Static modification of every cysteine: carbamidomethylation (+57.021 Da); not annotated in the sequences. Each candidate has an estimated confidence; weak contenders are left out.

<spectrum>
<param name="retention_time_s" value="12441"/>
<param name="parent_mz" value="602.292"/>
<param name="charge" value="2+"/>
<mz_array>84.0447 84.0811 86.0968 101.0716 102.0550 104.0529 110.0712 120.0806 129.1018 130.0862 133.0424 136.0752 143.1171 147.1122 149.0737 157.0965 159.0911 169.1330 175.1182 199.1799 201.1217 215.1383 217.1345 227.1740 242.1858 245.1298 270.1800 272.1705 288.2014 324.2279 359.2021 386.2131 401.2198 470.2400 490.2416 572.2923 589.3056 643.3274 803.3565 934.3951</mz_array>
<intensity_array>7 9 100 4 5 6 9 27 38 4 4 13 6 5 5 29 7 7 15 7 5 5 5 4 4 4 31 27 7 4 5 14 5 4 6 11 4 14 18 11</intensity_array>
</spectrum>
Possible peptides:
1. [+43.0058]-IIMCAWNPR (prob. 99%)
Mods: carbamylation on the N-terminus | Monoisotopic mass: 1202.5689 Da | Explained intensity: 70% | Organism: Homo sapiens | Observed mass: 1202.569 Da | Stretches of unproven order: none
Fragment annotation: 86.10 -> imm. L/I; 104.05 -> imm. M; 129.10 -> a1; 133.04 -> imm. C(cam); 157.10 -> b1; 159.09 -> imm. W; 175.12 -> y1; 217.13 -> IM-CO internal; 242.19 -> a2; 245.13 -> IM internal; 270.18 -> b2; 272.17 -> y2; 386.21 -> y3; 401.22 -> b3; 572.29 -> y4; 643.33 -> y5; 803.36 -> y6; 934.40 -> y7

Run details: Species sampled: Homo sapiens. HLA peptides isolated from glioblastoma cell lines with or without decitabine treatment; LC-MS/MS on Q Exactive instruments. Sample details: material: glioblastoma cell line cells. Fragmentation = HCD.